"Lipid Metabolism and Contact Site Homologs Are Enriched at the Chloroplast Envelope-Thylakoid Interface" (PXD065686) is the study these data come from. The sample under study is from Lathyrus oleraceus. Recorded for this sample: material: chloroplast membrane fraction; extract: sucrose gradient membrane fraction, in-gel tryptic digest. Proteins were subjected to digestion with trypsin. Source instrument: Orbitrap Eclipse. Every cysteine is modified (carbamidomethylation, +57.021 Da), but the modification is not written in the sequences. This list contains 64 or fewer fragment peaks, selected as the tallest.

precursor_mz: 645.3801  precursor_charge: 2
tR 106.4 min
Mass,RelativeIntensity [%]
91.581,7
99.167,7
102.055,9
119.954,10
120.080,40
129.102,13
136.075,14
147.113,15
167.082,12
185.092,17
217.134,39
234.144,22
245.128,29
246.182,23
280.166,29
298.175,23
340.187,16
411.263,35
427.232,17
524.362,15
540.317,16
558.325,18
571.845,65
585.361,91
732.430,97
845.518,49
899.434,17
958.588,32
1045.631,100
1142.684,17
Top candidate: FPSLLFPIEVK
Assignment confidence: near certain
Elemental formula: C65H100N12O15; Mass error: +2.0 ppm; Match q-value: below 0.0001; Protein match: Peroxygenase 4 (KIW84_061259, A0A9D4W514); Location: 104-114; Organism: Pisum sativum; Measured neutral mass: 1288.746 Da
Ions assigned:
immonium E	102.055
immonium F	120.080
y1-H2O	129.102
y1	147.113
int(PS-H2O)	167.082
int(PS)	185.092
a2	217.134
b2	245.128
y2	246.182
int(PSL-H2O)	280.166
int(PSL)	298.175
int(PIE)	340.187
int(PSLL)	411.263
b4-H2O	427.232
b5-H2O	540.317
b5	558.325
y10++	571.845
y5	585.361
y6	732.430
y7	845.518
y9	1045.631
y10	1142.684